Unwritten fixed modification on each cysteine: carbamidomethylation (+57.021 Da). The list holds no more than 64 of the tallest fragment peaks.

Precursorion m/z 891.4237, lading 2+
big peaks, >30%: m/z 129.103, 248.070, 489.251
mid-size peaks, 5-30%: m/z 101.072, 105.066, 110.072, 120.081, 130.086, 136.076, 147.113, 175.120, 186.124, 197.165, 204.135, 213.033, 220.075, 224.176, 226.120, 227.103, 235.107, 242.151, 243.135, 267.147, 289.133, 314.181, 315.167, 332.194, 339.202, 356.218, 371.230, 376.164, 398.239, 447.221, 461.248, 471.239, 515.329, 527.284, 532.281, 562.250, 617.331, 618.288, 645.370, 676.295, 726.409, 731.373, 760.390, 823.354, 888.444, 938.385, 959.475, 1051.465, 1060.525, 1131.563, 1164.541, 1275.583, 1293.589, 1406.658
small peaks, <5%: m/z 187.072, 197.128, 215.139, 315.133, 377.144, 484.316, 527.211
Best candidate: SCKLELLDFNDDQGK, 99%
Mods: only the fixed ones; Chemical formula: C75H120N20O28S; Error: +1.5 ppm; Bonds covered: 13 of 14; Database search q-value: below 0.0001; Protein's organism: Neurospora crassa; Observed mass: 1780.833 Da; Order not fixed by the main ion series: S1-C2
Labelled peaks: 101.07 (imm(Q)) | 120.08 (imm(F)) | 129.10 (y1-H2O+) | 130.09 (y1-NH3+) | 147.11 (y1+) | 186.12 (y2-H2O+) | 204.14 (y2+) | 215.14 (int LE-CO) | 220.08 (a2+) | 243.14 (int LE) | 248.07 (b2+) | 289.13 (int CK) | 314.18 (y3-H2O+) | 315.17 (y3-NH3+) | 332.19 (y3+) | 356.22 (int LEL) | 371.23 (int KLE) | 376.16 (b3+) | 377.14 (int DFN) | 447.22 (y4+) | 471.24 (b4-H2O+) | 484.32 (int KLEL) | 489.25 (b4+) | 562.25 (y5+) | 618.29 (b5+) | 676.30 (y6+) | 731.37 (b6+) | 823.35 (y7+) | 938.39 (y8+) | 959.48 (b8+) | 1051.47 (y9+) | 1164.54 (y10+) | 1275.58 (y11-H2O+) | 1293.59 (y11+) | 1406.66 (y12+)

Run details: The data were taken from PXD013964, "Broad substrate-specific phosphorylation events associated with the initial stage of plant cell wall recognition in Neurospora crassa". The sample is from Neurospora crassa. Recorded for this sample: strain: FGSC 2489; genotype: wild type; medium: Vogel's salts, pre-grown on 2% sucrose; treatment: D-galacturonic acid + L-rhamnose; dose: 1 mM each; time: 2 minute. Proteolysis was carried out with trypsin. The instrument was Q Exactive.